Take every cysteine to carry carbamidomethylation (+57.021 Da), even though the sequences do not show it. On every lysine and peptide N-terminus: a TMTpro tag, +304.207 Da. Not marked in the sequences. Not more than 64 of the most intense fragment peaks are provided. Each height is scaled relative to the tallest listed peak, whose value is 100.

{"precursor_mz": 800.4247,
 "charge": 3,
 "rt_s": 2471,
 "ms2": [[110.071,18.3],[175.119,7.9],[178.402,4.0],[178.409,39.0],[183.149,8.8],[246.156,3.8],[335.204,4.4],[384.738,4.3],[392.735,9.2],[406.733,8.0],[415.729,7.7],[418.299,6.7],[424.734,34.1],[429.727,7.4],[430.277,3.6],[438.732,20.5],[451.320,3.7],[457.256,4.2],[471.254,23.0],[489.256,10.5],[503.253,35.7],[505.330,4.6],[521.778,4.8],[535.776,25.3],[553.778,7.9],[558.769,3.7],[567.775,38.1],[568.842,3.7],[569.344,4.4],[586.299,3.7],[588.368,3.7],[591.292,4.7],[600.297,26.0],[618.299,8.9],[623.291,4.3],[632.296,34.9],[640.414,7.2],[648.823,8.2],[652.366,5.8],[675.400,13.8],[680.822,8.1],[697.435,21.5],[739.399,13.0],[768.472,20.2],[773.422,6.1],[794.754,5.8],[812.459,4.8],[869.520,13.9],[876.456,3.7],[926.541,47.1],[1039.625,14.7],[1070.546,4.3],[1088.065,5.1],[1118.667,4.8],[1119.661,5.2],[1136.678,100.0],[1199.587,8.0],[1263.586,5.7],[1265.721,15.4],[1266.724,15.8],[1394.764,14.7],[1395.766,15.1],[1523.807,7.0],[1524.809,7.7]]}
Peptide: ISM[Oxidation]SHEEEPLGTAGPLALAR
ID confidence: confident
Mass error: +1.5 ppm | Intensity explained: 70% | Cleavages seen: 17 of 19 | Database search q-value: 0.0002 | Protein match: Mannose-1-phosphate guanylyltransferase catalytic subunit beta (GMPPB, Q9Y5P6) | Taxon: Homo sapiens | Neutral mass: 2398.252 Da | Residues the ladder does not order: P15-L16, A17-L18
Identified fragments:
y1+: 175.12
y2+: 246.16
y4+: 430.28
y6+: 640.41
y7+: 697.44
y8+: 768.47
y8++: 384.74
y9+: 869.52
y10+: 926.54
y11+: 1039.63
y12+: 1136.68
y12++: 568.84
y13+: 1265.72
y14+: 1394.76
y15+: 1523.81
b1+: 418.30
b2+: 505.33
b3+: 652.37
b4+: 739.40
b5+: 876.46
b5++: 438.73
b6++: 503.25
b7++: 567.78
b8+: 1263.59
b8++: 632.30
b9++: 680.82
y12-H2O+: 1118.67
y12-NH3+: 1119.66
b3-CH4SO+: 588.37
b4-CH4SO+: 675.40
b5-CH4SO+: 812.46
b5-H2O++: 429.73
b7-CH4SO+: 1070.55
b7-H2O++: 558.77
b8-CH4SO+: 1199.59
b8-H2O++: 623.29
precursor-NH3+++: 794.75
imm(H): 110.07
y12++ isotope: 569.34
y13+ isotope: 1266.72
y14+ isotope: 1395.77
y15+ isotope: 1524.81

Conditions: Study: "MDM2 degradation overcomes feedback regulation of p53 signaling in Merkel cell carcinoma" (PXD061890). Species sampled: Homo sapiens. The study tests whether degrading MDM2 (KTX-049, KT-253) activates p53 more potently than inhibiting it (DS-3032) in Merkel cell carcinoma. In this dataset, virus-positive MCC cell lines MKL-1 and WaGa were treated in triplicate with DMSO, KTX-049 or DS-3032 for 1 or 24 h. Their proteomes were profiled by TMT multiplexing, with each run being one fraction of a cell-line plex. The peptides come from proteins digested with trypsin. Spectra from Orbitrap Fusion Lumos, fragmentation method HCD.